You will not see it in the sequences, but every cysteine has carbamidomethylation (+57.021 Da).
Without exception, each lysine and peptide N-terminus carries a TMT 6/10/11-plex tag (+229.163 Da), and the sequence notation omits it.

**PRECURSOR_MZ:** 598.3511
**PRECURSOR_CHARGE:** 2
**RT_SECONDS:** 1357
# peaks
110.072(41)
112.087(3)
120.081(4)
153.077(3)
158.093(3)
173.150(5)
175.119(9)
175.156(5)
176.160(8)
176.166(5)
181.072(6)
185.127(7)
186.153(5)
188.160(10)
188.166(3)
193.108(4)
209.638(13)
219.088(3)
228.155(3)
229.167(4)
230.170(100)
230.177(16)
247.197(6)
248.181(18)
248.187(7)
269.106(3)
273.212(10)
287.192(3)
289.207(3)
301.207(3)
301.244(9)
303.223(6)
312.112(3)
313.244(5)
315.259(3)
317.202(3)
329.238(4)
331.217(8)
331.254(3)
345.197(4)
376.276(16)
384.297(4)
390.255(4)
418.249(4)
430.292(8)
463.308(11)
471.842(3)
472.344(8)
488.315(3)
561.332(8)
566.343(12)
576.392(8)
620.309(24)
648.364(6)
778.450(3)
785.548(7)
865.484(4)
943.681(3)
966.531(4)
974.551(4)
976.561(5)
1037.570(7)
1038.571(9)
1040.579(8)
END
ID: TSSDLSK (90%)
Mods: only the fixed ones; Mass error: +1.2 ppm; Bond coverage: 5 of 6; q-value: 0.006; Protein match: Thioredoxin-like protein 4B (TXNL4B, Q9NX01); Location: 48-54; Organism: Homo sapiens; Observed mass: 1194.688 Da
Peak labels: 230.170 is intact tag; 620.309 is b4; 376.276 is y1; 463.308 is y2; 576.392 is y3; 331.217 is b1; 303.223 is a1; 390.255 is a2; 418.249 is b2; 865.484 is y6; 778.450 is y5

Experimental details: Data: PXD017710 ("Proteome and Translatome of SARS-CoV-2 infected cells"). In terms of species, the sample is from Homo sapiens. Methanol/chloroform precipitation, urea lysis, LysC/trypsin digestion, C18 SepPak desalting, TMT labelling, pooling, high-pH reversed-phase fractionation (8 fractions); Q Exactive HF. Sample details: run type: fraction series; material: cells; fraction: 4. For digestion, trypsin was used. Recorded with HCD fragmentation (instrument: Q Exactive HF).